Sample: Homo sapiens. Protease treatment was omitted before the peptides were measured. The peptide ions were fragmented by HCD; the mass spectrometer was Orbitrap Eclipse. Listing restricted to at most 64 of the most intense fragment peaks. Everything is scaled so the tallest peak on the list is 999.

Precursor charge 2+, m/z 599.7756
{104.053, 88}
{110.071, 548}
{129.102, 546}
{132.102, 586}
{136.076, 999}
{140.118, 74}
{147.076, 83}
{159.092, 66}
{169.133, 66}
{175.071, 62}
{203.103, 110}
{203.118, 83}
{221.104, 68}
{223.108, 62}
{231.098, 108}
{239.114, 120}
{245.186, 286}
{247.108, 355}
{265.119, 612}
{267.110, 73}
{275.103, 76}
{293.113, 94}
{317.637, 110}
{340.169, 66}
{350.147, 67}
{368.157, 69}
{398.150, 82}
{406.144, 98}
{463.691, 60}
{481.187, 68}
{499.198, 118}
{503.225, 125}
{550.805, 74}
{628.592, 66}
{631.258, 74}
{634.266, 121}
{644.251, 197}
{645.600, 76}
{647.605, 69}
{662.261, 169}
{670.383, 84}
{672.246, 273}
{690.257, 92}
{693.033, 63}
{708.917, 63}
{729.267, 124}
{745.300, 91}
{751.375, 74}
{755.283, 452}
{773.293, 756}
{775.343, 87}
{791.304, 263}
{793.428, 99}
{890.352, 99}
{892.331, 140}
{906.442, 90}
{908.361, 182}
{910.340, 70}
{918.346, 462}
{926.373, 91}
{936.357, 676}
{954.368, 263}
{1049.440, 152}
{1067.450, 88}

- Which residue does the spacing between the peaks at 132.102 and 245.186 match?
  That is a gap of 113.084, so it matches leucine or isoleucine (L/I) (residue mass 113.084).

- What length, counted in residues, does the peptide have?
  Its length is 9 residues.

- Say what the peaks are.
  104.053 -> immonium M | 110.071 -> immonium H | 132.102 -> y1 | 136.076 -> immonium Y | 221.104 -> internal-HT-18 | 239.114 -> internal-HT | 245.186 -> y2 | 265.119 -> a2 | 267.110 -> internal-EH | 275.103 -> b2-18 | 293.113 -> b2 | 350.147 -> internal-EHT-18 | 368.157 -> internal-EHT | 398.150 -> internal-MEH | 406.144 -> b3-18 | 499.198 -> internal-MEHT | 662.261 -> a5 | 672.246 -> b5-18 | 690.257 -> b5 | 773.293 -> b6-18 | 791.304 -> b6 | 906.442 -> y7 | 926.373 -> a7 | 936.357 -> b7-18 | 954.368 -> b7 | 1049.440 -> b8-18 | 1067.450 -> b8

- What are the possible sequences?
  {"EYMEHTYLI": "99%"}

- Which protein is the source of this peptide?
  Oxysterol-binding protein-related protein 1 (OSBPL1A, Q9BXW6), residues 582 to 590.

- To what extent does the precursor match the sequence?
  The m/z should be 599.7761 in theory, so the error is -0.8 ppm.

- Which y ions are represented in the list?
  y1, y2 and y7.